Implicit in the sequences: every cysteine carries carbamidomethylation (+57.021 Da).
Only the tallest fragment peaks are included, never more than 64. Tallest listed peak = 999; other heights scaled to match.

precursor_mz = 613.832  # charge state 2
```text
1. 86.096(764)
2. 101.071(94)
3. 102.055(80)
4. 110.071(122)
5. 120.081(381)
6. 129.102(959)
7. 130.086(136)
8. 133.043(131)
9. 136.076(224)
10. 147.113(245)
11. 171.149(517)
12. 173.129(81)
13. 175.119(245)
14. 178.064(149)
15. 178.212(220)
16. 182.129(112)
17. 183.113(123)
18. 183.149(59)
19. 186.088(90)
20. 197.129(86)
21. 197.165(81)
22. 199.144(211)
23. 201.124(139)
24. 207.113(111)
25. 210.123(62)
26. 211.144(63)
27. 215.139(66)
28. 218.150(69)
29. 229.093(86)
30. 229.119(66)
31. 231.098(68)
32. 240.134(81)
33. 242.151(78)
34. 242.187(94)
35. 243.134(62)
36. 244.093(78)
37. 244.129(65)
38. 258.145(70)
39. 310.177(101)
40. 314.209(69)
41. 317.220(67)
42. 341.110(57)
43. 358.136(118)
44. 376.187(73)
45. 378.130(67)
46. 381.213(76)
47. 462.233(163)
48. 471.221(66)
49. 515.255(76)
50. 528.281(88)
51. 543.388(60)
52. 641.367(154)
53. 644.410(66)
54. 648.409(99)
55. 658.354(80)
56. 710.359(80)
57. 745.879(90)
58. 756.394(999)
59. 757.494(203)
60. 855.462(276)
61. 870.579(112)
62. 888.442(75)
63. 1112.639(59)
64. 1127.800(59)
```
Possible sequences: no peptide assigned
Measured neutral mass: 1225.649 Da

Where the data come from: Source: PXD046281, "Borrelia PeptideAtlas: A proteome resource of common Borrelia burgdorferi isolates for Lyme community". The material is from Borreliella burgdorferi. Recorded for this sample: run type: fraction series; strain: B31-5A4; extract: total proteome, high pH reversed-phase fractionation; fraction: fraction 6.